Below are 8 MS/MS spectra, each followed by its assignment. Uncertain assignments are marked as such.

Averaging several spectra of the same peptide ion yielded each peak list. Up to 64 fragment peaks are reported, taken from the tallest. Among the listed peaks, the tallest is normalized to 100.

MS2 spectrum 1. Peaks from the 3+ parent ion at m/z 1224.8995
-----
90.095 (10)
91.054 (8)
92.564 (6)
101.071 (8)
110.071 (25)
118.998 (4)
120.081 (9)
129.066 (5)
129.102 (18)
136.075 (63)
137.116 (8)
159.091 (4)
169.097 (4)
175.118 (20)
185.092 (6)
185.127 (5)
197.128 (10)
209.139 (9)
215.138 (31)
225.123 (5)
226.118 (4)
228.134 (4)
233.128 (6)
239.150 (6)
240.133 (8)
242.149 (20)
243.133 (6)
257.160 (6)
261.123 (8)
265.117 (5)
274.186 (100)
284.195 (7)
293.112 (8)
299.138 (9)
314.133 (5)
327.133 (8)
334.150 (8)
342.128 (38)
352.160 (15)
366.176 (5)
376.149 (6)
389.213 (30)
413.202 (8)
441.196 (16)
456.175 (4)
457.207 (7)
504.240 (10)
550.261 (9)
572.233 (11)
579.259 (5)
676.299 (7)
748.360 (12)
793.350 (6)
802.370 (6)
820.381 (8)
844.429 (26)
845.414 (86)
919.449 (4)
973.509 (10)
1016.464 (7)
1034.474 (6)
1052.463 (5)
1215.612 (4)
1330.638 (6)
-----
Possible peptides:
* EIPDEVHVDPYLCTYYYEIN[Deamidated]NQKPPFN[Deamidated]DVR, 80%
* EIPDEVHVDPYLCTYYYEINN[Deamidated]QKPPFN[Deamidated]DVR, 5%
The site of the modification is ambiguous.
Peak labels, taking the likeliest candidate: 274.186: y2, 845.414: y7, 136.075: Y immonium, 342.128: int(PDE), 215.138: a2, 389.213: y3, 110.071: H immonium, 175.118: y1, 441.196: int(PDEV), 352.160: int(HVD), 748.360: y6, 572.233: int(PPFN[Deamidated]D), 973.509: y8, 504.240: y4, 299.138: int(YY-28), 120.081: F immonium, 820.381: b7, 293.112: int(YE), 327.133: int(YY), 261.123: int(PY), 101.071: Q immonium, 1016.464: b9-18, 457.207: int(PPFN[Deamidated]), 233.128: int(PY-28), 1330.638: y11, 257.160: y2-17, 802.370: b7-18, 243.133: b2, 1034.474: b9, 376.149: int(DPY), 366.176: int(EVH), 225.123: b2-18, 265.117: int(TY), 919.449: b8, 456.175: int(YYE), 1215.612: y10

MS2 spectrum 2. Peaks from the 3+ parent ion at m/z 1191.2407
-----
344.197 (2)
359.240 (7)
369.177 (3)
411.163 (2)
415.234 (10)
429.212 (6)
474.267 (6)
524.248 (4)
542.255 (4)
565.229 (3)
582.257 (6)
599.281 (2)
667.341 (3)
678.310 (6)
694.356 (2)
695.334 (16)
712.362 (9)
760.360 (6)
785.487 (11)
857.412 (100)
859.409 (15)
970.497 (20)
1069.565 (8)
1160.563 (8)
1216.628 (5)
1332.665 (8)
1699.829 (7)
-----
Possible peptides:
* EAN[Deamidated]NLGIPVFAIVDTN[Deamidated]SDPDGVDFVIPGNDDAIR, 30%
* EANN[Deamidated]LGIPVFAIVDTN[Deamidated]SDPDGVDFVIPGNDDAIR, 30%
The site of the modification is ambiguous.
Peak labels, taking the likeliest candidate: 857.412: y8, 970.497: y9, 695.334: b7-18, 415.234: int(PVFA), 1069.565: y10, 359.240: y3, 1699.829: y16, 429.212: y8(2+), 582.257: b6-18, 760.360: y7, 474.267: y4, 1216.628: y11, 369.177: int(PDGV), 344.197: int(PVF)

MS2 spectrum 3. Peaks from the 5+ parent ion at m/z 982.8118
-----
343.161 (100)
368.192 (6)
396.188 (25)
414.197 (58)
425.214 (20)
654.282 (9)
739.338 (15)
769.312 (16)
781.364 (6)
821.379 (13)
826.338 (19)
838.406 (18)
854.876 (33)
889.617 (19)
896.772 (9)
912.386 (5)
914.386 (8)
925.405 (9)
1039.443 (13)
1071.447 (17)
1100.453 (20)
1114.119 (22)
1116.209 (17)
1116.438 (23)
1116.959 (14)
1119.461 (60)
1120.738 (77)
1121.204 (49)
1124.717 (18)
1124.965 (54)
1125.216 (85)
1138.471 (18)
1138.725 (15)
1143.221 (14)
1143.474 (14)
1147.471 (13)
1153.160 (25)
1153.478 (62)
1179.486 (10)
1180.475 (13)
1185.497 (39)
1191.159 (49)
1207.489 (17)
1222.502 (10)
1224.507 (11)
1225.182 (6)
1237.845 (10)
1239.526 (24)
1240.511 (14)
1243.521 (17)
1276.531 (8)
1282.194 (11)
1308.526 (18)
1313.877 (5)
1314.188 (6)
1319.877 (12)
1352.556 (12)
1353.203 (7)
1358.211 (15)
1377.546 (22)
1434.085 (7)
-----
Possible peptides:
* ENVAPNNVDN[Deamidated]N[Deamidated]GVNTGSGGTMLHSDGSSMNNDGMTKDEEHKNTMC[Carbamidomethyl]K, 25%
* ENVAPNNVDNN[Deamidated]GVN[Deamidated]TGSGGTMLHSDGSSMNNDGMTKDEEHKNTMC[Carbamidomethyl]K, 20%
* ENVAPNNVDNN[Deamidated]GVNTGSGGTMLHSDGSSMNN[Deamidated]DGMTKDEEHKNTMC[Carbamidomethyl]K, 15%
* ENVAPNNVDNN[Deamidated]GVNTGSGGTMLHSDGSSMN[Deamidated]NDGMTKDEEHKNTMC[Carbamidomethyl]K, 10%
The site of the modification is ambiguous.
Peak labels, taking the likeliest candidate: 343.161: b3, 1153.478: y32(3+) 13C, 1119.461: y31(3+), 414.197: b4, 1191.159: y33(3+), 854.876: y14(2+), 1153.160: y32(3+), 396.188: b4-18, 1100.453: y30(3+), 425.214: int(PNNV), 1308.526: y23(2+), 838.406: b8, 1071.447: y29(3+), 1207.489: y21(2+), 1358.211: y38(3+), 739.338: b7, 1240.511: b12, 821.379: b8-17, 1319.877: y37(3+), 1222.502: b12-18, 914.386: y43(5+), 781.364: y6, 912.386: y15(2+)

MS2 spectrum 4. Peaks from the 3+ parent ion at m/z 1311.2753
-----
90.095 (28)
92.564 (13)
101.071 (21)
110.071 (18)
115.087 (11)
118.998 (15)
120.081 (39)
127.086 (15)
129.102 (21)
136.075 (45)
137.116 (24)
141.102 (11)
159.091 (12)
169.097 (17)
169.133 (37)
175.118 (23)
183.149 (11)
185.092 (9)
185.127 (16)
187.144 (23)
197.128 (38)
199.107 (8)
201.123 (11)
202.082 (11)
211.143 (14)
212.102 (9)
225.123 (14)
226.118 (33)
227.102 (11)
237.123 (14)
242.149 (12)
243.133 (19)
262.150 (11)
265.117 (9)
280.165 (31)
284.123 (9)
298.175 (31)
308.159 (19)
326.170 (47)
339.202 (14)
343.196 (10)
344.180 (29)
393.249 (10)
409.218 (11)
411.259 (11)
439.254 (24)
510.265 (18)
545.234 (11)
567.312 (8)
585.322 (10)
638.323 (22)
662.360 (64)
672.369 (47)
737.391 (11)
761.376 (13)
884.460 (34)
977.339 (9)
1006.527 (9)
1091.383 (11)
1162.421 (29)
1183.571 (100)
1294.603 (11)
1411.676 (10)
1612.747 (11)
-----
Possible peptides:
* ELTIQPGC[Carbamidomethyl]SSGQACENALPVTYSNVEPSDFVQTFSR, 90%
Peak labels: 1183.571: y10, 326.170: b3-18, 136.075: Y immonium, 120.081: F immonium, 884.460: y7, 280.165: int(PVT-18), 298.175: int(PVT), 344.180: b3, 439.254: b4-18, 175.118: y1, 638.323: y5, 101.071: Q immonium, 243.133: b2, 510.265: y4, 225.123: b2-18, 339.202: int(IQP), 262.150: y2, 411.259: int(LPVT), 737.391: y6, 409.218: y3, 1294.603: y11-18, 1612.747: y14, 343.196: int(TIQ), 1411.676: y12, 585.322: b5, 567.312: b5-18

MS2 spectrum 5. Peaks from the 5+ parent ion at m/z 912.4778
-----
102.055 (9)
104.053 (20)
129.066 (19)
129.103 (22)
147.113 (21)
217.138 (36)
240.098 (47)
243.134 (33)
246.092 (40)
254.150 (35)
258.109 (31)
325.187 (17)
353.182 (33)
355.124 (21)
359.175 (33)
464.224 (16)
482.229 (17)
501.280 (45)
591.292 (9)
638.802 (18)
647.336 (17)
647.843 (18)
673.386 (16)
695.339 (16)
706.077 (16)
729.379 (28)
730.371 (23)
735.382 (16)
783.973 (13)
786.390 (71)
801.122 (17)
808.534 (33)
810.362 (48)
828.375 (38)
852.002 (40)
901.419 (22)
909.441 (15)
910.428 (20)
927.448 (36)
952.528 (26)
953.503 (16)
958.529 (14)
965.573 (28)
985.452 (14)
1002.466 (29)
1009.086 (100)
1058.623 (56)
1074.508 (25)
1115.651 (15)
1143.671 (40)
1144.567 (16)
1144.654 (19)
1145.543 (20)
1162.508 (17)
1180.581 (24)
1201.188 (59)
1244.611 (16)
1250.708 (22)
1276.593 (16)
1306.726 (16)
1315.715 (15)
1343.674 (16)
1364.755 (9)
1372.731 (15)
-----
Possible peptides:
* EQLEDN[Deamidated]VVLGTLMLEQ[Deamidated]DEVDGLVSGAVHTTANTIRPPLQLIK, 85%
Peak labels: 1009.086: y19(2+), 1201.188: y23(2+), 1058.623: y20(2+), 240.098: b2-18, 852.002: y15(2+), 1143.671: y22(2+), 353.182: b3-18, 808.534: y7, 258.109: b2, 965.573: y18(2+), 129.103: y1-18, 1250.708: y24(2+), 147.113: y1, 910.428: b8-18, 104.053: M immonium, 801.122: y23(3+), 482.229: b4-18, 706.077: y20(3+), 1306.726: y25-17(2+), 1372.731: y26(2+), 958.529: y27(3+), 102.055: a1

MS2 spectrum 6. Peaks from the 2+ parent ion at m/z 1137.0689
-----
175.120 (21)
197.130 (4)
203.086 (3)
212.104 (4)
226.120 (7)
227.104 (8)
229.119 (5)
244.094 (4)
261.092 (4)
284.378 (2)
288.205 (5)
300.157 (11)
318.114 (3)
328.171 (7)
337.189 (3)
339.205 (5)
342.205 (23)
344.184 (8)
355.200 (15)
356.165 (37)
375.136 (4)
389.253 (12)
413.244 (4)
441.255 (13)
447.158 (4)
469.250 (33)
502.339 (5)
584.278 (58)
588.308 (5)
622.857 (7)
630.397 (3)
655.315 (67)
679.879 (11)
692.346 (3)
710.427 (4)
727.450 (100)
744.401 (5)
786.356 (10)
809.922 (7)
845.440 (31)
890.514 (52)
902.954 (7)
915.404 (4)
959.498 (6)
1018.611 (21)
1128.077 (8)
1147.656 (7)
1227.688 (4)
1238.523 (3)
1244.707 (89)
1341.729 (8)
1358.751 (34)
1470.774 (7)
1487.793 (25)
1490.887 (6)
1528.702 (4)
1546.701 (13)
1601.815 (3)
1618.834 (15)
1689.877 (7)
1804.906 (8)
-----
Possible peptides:
* E[Glu->pyro-Glu]MLLDAMENPEKYPQLTIR, 99%
Peak labels: 727.450: y6, 1244.707: y10, 655.315: b6, 584.278: b5, 890.514: y7, 356.165: b3, 1358.751: y11, 469.250: b4, 845.440: y14(2+), 1487.793: y12, 342.205: int(LLD), 175.120: y1, 1018.611: y8, 355.200: int(PEK), 1618.834: y13, 441.255: a4, 1546.701: b13, 389.253: y3, 679.879: y11(2+), 300.157: int(LDA), 786.356: b7, 1804.906: y15, 1341.729: y11-17, 227.104: int(PE), 1128.077: parent-18(2+), 809.922: y13(2+), 902.954: y15(2+), 622.857: y10(2+), 1689.877: y14, 226.120: int(PQ), 1147.656: y9, 328.171: a3, 1470.774: y12-17, 959.498: y16(2+), 502.339: y4, 288.205: y2, 744.401: y12(2+), 339.205: int(PQL), 229.119: int(LD), 261.092: int(ME), 1227.688: y10-17, 413.244: int(LLDA), 244.094: int(EN), 447.158: int(DAME), 710.427: y6-17, 915.404: b8, 212.104: int(NP), 1528.702: b13-18, 375.136: int(MEN), 337.189: int(PEK-18), 1238.523: b11-17, 630.397: y5, 203.086: int(AM), 1601.815: y13-17, 318.114: int(DAM)

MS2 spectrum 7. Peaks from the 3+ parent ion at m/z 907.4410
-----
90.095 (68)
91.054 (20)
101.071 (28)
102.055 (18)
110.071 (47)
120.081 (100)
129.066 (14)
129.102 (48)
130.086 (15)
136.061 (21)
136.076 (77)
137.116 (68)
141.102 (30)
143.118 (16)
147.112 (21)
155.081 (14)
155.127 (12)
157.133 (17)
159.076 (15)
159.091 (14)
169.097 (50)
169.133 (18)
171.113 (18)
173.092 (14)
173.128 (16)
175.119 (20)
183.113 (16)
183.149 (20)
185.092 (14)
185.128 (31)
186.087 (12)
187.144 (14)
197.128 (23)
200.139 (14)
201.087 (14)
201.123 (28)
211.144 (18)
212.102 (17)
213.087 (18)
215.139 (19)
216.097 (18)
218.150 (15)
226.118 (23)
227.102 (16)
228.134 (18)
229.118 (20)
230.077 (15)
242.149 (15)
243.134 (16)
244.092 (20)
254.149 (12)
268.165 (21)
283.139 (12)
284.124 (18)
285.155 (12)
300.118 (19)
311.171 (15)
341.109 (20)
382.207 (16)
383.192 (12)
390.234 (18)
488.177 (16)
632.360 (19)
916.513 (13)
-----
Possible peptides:
* ENN[Deamidated]FALPAVN[Deamidated]C[Carbamidomethyl]VGTDSINAVLETAAK, 40%
* EN[Deamidated]NFALPAVN[Deamidated]C[Carbamidomethyl]VGTDSINAVLETAAK, 15%
The site of the modification is ambiguous.
Peak labels, taking the likeliest candidate: 120.081: F immonium, 129.102: y1-18, 201.123: y2-17, 268.165: int(PAV), 147.112: y1, 341.109: b3-18, 244.092: b2, 632.360: y6, 102.055: a1, 216.097: a2, 390.234: y4, 488.177: b4-18, 218.150: y2, 130.086: y1-17, 200.139: y2-18, 916.513: y9, 285.155: int(NAV), 383.192: int(PAVN[Deamidated])

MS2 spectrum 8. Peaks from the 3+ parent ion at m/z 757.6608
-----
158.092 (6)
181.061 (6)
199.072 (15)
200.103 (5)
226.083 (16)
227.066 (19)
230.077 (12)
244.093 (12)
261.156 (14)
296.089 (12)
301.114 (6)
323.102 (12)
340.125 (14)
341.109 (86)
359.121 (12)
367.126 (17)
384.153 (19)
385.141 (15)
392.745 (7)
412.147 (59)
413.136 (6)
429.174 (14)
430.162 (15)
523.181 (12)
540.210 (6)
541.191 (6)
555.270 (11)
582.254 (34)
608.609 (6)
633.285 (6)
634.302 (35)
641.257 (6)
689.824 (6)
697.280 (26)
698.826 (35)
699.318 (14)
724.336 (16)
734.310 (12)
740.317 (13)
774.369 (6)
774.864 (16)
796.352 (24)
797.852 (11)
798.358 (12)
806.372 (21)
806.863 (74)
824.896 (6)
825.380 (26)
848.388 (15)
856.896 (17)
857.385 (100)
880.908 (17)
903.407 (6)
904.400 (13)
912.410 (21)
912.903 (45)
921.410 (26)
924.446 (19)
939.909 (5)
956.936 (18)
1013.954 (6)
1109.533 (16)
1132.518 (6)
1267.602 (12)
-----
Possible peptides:
* ENN[Deamidated]AQTTN[Deamidated]ESAGQKVDSSM[Oxidation]NK, 70%
* EN[Deamidated]NAQTTN[Deamidated]ESAGQKVDSSM[Oxidation]NK, 25%
The site of the modification is ambiguous.
Peak labels, taking the likeliest candidate: 857.385: y16(2+), 341.109: b3-18, 806.863: y15(2+), 412.147: b4-18, 912.903: y17-17(2+), 634.302: y12(2+), 698.826: y13(2+), 582.254: y5, 921.410: y17(2+), 697.280: y6, 825.380: y16-64(2+), 796.352: y7, 912.410: y17-18(2+), 227.066: b2-17, 924.446: y8, 956.936: y18(2+), 774.864: y15-64(2+), 226.083: b2-18, 1109.533: y10, 430.162: b4, 848.388: y16-18(2+), 261.156: y2, 429.174: int(NN[Deamidated]AQ), 699.318: y13(2+) 13C, 230.077: int(NN[Deamidated]), 798.358: y15-17(2+), 1267.602: y12, 244.093: b2, 359.121: b3, 555.270: y10(2+), 797.852: y15-18(2+), 541.191: b5-17, 413.136: b4-17, 633.285: y6-64, 641.257: b6-18, 540.210: b5-18, 301.114: int(NN[Deamidated]A), 689.824: y13-18(2+), 200.103: int(AQ)

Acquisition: Material from Escherichia coli was analysed. Precursors were fragmented using HCD.